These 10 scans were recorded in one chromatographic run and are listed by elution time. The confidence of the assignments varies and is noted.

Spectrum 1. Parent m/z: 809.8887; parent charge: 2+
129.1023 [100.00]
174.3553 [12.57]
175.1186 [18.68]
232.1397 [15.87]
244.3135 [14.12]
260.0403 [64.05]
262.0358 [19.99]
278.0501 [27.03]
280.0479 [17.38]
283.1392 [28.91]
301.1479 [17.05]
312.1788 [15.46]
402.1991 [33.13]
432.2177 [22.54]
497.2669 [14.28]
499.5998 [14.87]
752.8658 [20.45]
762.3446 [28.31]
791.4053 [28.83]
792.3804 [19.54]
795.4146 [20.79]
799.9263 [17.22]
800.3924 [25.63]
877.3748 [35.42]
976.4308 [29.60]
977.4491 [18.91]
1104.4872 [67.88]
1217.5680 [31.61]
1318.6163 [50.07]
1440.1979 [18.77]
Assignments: y1 +R 175.12; y2 +G 232.14; y4 +AE 432.22; y7 +NTD 762.34; y8 +D 877.37; y9 +V 976.43; y10 +Q 1104.49; y11 +I 1217.57; y12 +T 1318.62; b3 +N[+0.9840]GK 301.15; b4 +T 402.20; b3-18 283.14; b5-18 497.27
Possible identities:
  N[+0.9840]GKTIQVDNTDAEGR (probable, 90%)
Monoisotopic mass: 1617.7594 Da | Bonds covered: 9 of 14 | Order not fixed by the main ion series: N1-K3, N9-D11, A12-E13

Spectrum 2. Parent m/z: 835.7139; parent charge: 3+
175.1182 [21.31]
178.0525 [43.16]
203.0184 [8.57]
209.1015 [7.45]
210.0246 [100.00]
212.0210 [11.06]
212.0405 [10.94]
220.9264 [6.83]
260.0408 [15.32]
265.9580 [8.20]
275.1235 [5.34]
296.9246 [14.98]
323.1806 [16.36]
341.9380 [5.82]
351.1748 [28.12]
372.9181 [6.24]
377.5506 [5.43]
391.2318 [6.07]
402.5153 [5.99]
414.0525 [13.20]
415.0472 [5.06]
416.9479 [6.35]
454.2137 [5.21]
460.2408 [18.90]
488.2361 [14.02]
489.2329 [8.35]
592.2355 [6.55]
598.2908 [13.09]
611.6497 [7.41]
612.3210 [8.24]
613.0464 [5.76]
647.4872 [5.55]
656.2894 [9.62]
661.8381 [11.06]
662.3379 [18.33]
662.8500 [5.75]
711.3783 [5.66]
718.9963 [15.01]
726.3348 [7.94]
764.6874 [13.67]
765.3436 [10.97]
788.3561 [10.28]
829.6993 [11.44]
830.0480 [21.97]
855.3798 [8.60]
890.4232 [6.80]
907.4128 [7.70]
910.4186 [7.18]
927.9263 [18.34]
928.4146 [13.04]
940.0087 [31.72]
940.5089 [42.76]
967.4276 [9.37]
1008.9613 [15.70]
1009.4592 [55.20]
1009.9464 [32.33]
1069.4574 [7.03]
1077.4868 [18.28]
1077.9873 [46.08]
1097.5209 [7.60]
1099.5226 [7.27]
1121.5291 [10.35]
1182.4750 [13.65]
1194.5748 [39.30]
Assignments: y1 +R 175.12; y5 726.33; y6 +E 855.38; y8 +NK 1097.52; y9 +P 1194.57; y10^2 +K 661.84; y16^2 1008.96; y17^2 +H 1077.49; b4 351.17; b5 +H 488.24; b9 907.41; b9^2 454.21; b11 +C[+57.0215]D 1182.48; a4 323.18; a5 460.24; p-17^3 829.70; y10^2 13C 662.34; y16^2 13C 1009.46; y17^2 13C 1077.99
Possible identities:
  AAAHHYGAQC[+57.0215]DKPNKEFMLC[+57.0215]R via the M+1 peak (likely, 80%)

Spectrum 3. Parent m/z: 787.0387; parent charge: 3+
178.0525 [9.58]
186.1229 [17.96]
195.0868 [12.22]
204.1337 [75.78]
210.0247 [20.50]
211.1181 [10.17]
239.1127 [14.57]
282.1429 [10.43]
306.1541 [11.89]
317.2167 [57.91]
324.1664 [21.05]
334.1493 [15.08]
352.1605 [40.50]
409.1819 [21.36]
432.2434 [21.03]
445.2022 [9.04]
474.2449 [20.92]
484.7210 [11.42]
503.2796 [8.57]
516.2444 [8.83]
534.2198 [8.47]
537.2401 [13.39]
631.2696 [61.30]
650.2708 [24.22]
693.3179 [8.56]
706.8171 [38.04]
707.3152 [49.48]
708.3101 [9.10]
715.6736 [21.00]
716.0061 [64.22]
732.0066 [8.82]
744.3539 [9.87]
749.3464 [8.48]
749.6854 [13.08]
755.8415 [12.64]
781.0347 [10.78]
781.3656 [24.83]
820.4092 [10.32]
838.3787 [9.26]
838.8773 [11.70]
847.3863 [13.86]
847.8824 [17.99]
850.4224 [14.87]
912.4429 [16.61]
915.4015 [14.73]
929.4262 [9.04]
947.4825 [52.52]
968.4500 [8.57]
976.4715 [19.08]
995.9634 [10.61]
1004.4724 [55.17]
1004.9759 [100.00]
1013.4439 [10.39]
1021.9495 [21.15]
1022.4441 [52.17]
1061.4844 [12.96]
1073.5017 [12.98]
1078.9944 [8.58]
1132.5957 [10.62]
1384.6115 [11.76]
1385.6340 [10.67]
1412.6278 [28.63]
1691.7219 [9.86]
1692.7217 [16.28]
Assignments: y4 503.28; y7 +EFA 850.42; y8 +P 947.48; y8^2 474.24; b12 1412.63; b12^2 706.82; p-18^3 781.03; p-17^3 781.37; b12^2 13C 707.32
Possible identities:
  KAHNIEDDSRMN[+0.9840]PEFADQIK (unlikely, 25%)
  KAHN[+0.9840]IEDDSRMNPEFADQIK (unlikely, 25%)
Too few site-determining ions to place the modification firmly.

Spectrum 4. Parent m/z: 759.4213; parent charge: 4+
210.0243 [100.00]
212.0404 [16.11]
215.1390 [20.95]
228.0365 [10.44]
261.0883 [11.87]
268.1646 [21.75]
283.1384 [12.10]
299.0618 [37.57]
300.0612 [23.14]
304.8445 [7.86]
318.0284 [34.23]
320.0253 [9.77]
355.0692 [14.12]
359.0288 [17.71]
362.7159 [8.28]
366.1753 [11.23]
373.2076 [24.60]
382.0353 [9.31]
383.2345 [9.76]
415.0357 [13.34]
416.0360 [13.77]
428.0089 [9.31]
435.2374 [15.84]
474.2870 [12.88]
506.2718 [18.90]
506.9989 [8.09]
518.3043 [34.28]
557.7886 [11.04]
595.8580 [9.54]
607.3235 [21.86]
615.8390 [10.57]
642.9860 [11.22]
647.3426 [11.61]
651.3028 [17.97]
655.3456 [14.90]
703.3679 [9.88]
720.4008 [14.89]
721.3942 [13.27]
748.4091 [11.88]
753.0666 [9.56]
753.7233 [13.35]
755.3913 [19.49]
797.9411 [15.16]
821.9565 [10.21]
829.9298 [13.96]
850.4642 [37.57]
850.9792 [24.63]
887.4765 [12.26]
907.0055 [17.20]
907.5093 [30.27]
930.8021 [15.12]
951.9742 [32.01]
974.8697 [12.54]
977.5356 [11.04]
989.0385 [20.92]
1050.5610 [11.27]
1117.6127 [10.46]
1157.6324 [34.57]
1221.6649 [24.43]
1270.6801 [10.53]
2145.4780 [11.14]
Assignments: y4 373.21; y7 +PGQ 655.35; y16^2 821.96; y17^2 +G 850.46; y18^2 +I 907.01; y22^2 1157.63; b2 +IT 215.14; b4 +AP 383.23; b7 +THV 720.40; b11 1221.66; b3-18 268.16; int PGQ 283.14; int PTHV 435.24; y18^2 13C 907.51
Possible identities:
  ITAPTHVPLQYIGPNQPRKPGLPGQPAVS via the M+1 peak (probable, 90%)
Monoisotopic mass: 3032.6560 Da | Bonds covered: 8 of 28 | Source protein: Serine--tRNA ligase, mitochondrial (SARS2, Q9NP81) | Position in protein: 490-518 | Taxon: Homo sapiens | Order not fixed by the main ion series: I1-T2, A3-P4, T5-V7, P8-Y11, P14-L22, P23-Q25, P26-S29

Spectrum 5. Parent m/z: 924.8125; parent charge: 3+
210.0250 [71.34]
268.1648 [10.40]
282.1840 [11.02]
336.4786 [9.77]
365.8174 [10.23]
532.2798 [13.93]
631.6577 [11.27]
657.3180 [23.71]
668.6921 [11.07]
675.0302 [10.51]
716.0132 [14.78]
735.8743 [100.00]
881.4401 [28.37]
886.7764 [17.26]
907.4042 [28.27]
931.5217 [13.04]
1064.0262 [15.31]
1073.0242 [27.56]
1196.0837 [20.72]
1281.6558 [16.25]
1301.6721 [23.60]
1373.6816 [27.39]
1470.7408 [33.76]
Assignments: y7 931.52; y11 1373.68; y12 +P 1470.74; y12^2 735.87; y18^2 1064.03; y20^2 +TY 1196.08; y23^3 +PAV 886.78; b3 +IPA 282.18; b12 1301.67; int PAV 268.16; int PKNEST 657.32
Possible identities:
  IPAVTYPKNESTPPSEELELDKWK via the M+1 peak (probable, 90%)
Monoisotopic mass: 2770.4065 Da | Bonds covered: 7 of 23 | Source protein: tRNA methyltransferase 10 homolog C (TRMT10C, Q7L0Y3) | Position in protein: 44-67 | Taxon: Homo sapiens | Order not fixed by the main ion series: P2-A3, T5-Y6, P7-T12, P14-E17, L18-K24

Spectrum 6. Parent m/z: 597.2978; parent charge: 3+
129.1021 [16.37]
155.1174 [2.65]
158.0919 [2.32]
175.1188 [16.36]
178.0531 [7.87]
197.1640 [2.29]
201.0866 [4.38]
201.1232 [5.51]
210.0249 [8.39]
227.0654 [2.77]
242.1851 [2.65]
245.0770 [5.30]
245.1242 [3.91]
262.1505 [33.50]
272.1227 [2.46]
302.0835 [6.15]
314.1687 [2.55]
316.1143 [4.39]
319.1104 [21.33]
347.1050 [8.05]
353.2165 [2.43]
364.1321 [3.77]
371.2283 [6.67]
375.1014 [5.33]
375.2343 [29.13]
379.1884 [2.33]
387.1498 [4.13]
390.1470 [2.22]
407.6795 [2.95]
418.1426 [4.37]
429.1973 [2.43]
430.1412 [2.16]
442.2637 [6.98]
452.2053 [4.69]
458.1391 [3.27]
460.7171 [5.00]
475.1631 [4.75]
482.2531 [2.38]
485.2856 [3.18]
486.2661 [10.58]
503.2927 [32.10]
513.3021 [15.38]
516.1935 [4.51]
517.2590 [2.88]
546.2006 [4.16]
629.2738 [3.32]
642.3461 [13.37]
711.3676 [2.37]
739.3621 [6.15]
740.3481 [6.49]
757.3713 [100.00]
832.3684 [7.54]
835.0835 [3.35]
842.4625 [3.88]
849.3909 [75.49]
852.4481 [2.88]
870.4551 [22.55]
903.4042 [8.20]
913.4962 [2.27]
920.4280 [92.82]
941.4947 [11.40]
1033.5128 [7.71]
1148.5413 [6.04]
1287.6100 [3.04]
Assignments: y1 +R 175.12; y3 +SI 375.23; y6 +NMH 757.37; y6^2 379.19; y7 +Y 920.43; y7^2 460.72; b3 +ALE 314.17; b4 +K 442.26; y1-17 158.09; y6-18 739.36; y6-17 740.35; y7-17 903.40; y7-17^2 452.21; int SI 201.12; int LEK-18 353.22; int LEK 371.23
Possible identities:
  ALEKQNNAYNMHSIR via the M+1 peak (likely, 75%)
  EDGLKYYRMMQTVR (unlikely, 10%)
The evidence is split between these peptides.

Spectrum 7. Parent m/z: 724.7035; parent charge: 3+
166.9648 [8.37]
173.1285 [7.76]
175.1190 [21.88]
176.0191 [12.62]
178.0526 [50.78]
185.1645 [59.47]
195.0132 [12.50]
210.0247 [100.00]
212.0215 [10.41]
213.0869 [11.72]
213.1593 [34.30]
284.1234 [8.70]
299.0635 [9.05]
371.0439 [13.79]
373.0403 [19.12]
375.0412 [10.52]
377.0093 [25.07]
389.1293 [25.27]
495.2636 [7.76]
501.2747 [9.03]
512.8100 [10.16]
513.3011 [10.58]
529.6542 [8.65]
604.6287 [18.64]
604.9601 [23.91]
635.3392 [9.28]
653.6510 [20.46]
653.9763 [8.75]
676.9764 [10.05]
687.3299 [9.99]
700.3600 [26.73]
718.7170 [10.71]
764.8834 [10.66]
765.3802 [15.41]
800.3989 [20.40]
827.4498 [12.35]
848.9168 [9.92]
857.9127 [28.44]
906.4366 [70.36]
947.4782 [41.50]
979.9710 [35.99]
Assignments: y1 +R 175.12; y9^2 512.81; y12^2 +MED 700.36; y13^2 +E 764.88; y14^2 +A 800.40; y15^2 +D 857.91; y16^2 +P 906.44; y16^3 604.63; y17^2 +F 979.97; y17^3 653.65; b2 +VI 213.16; y15-18^2 848.92; a2 185.16; int PDA 284.12; y16^3 13C 604.96; y13^2 13C 765.38
Possible identities:
  VIFPDAEMEDVNNPGLRVR via the M+1 peak (probable, 90%)
Monoisotopic mass: 2170.0841 Da | Bonds covered: 8 of 18 | Source protein: Mitochondrial tRNA methylthiotransferase CDK5RAP1 (CDK5RAP1, Q96SZ6) | Position in protein: 547-565 | Taxon: Homo sapiens | Order not fixed by the main ion series: V1-I2, M8-D10, V11-V18

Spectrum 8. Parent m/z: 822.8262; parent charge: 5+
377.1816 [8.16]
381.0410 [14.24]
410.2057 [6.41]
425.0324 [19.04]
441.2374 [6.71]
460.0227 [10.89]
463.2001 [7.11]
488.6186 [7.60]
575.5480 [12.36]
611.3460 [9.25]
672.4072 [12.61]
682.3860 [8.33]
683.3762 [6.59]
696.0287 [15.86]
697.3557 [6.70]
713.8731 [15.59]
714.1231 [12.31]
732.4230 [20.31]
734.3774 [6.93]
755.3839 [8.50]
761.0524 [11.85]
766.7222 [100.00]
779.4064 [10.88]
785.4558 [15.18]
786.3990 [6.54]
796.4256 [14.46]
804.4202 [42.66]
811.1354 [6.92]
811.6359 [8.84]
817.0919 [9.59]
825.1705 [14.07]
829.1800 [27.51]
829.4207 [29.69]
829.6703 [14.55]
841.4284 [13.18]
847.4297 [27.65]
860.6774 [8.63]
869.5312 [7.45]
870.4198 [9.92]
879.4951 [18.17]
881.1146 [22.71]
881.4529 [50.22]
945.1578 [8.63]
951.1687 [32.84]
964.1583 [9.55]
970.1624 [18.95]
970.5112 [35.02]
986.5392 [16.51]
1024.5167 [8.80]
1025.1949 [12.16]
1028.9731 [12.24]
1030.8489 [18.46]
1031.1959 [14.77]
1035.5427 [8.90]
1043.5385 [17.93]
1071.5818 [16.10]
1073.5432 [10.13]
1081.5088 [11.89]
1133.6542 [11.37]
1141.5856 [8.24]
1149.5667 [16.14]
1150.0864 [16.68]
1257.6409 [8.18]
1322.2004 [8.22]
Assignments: y13^2 732.42; y13^3 488.62; y18^2 1043.54; y18^3 696.03; y19^3 +D 734.38; y20^2 +P 1149.57; y20^3 766.72; y21^3 +L 804.42; y22^3 +E 847.43; y23^3 +T 881.11; y25^3 +PL 951.17; y26^3 +G 970.16; y27^3 +Y 1024.52; b6 611.35; b7 +A 682.39; b8 +N 796.43; b13 1257.64; b4-17 410.21; b8-17 779.41; y23^3 13C 881.45
Possible identities:
  LQQGLAANPSGYGPLTELPDWSYADGRPAPPMKGQLRR via the M+2 peak (probable, 85%)
Monoisotopic mass: 4107.0749 Da | Bonds covered: 13 of 37 | Source protein: Large ribosomal subunit protein mL52 (MRPL52, Q86TS9) | Position in protein: 29-66 | Taxon: Homo sapiens | Order not fixed by the main ion series: L1-A6, P9-G11, P14-L15, W21-D25, G26-R38

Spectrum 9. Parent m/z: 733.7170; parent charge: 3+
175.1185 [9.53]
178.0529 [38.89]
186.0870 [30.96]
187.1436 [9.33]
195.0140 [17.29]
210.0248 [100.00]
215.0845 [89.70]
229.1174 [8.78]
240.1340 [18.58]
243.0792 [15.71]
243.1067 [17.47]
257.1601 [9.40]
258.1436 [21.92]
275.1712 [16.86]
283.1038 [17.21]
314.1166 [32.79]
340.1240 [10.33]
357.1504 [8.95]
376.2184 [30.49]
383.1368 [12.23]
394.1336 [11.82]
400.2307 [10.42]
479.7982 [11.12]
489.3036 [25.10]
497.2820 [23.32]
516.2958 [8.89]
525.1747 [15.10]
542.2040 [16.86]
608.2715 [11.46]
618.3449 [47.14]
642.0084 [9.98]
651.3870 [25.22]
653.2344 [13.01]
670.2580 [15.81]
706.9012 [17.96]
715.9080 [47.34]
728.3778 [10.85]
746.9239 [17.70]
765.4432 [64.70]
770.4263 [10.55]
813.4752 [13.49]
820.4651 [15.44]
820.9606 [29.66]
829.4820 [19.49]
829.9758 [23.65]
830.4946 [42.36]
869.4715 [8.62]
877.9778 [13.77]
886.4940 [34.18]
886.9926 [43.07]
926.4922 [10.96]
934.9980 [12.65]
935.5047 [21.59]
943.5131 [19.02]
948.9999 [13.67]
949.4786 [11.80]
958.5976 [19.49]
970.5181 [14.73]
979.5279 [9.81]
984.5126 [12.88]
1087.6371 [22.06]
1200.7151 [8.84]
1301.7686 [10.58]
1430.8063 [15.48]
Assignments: y2 +QK 275.17; y3 +T 376.22; y4 +L 489.30; y5 +E 618.34; y7 +LV 830.49; y8 +K 958.60; y8^2 479.80; y9 +E 1087.64; y10 +L 1200.72; y11 +T 1301.77; y11^2 651.39; y12 +E 1430.81; y12^2 715.91; y13^2 +V 765.44; y15^2 +NQ 886.49; y16^2 +N 943.51; b2 +C[+39.9949]V 243.08; b3 +A 314.12; b5 +NN 542.20; b6 +Q 670.26; y2-18 257.16; y2-17 258.14; y7-17 813.48; y12-18^2 706.90; y14-18^2 820.47; y14-17^2 820.96; y15-17^2 877.98; y16-17^2 935.00; y17-17^2 970.52; b5-17 525.17; b6-17 653.23; a2 215.08; int AN 186.09; int VE 229.12; int NQ 243.11; int NNQ 357.15; y15^2 13C 886.99; y16-17^2 13C 935.50
Possible identities:
  C[+39.9949]VANNQVETLEKLVELTQK (likely, 75%)

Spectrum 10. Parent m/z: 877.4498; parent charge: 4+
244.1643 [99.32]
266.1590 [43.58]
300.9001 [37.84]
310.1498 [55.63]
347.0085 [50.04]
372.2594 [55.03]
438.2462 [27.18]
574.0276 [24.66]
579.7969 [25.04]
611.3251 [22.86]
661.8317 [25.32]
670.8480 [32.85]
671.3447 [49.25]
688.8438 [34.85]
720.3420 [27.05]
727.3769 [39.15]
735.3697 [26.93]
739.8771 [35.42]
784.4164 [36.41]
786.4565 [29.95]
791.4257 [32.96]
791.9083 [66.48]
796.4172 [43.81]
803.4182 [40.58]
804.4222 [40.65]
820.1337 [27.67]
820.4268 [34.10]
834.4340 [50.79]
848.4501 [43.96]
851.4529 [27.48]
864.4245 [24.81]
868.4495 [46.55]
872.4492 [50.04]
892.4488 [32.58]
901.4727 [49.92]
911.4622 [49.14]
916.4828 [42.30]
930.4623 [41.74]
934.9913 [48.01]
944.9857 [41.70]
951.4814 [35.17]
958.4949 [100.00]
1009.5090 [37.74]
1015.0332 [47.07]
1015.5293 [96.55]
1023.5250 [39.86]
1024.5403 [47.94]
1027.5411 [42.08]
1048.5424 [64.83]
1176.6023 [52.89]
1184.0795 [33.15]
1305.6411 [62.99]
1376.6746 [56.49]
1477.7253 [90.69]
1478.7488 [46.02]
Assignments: y2 +PK 244.16; y3 +K 372.26; y6 +EWV 786.46; y7 +D 901.47; y8 +F 1048.54; y9 +Q 1176.60; y10 +E 1305.64; y11 +A 1376.67; y11^2 688.84; y12 +T 1477.73; y27^3 1023.53; b3 +TAH 310.15; b4 +K 438.25; b9 911.46; b13^2 670.85; b14^2 +I 727.38; b15^2 +E 791.91; b16^2 +L 848.45; b18^2 +GY 958.49; b19^2 +L 1015.03; y9-18^2 579.80; b13-18^2 661.83; b17-17^2 868.45; int HK 266.16; b13^2 13C 671.34; b19^2 13C 1015.53
Possible identities:
  TAHKN[+0.9840]GSTLKETAIELGYLTAEQFDEWVKPK via the M+1 peak (probable, 90%)
Monoisotopic mass: 3504.7777 Da | Bonds covered: 17 of 30 | Order not fixed by the main ion series: T1-H3, N5-L9, K10-A13, G17-Y18, E26-V28, P30-K31

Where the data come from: Species listed for the study: Homo sapiens and Mus musculus. Digestion protease: trypsin. For these measurements the instrument was Q Exactive.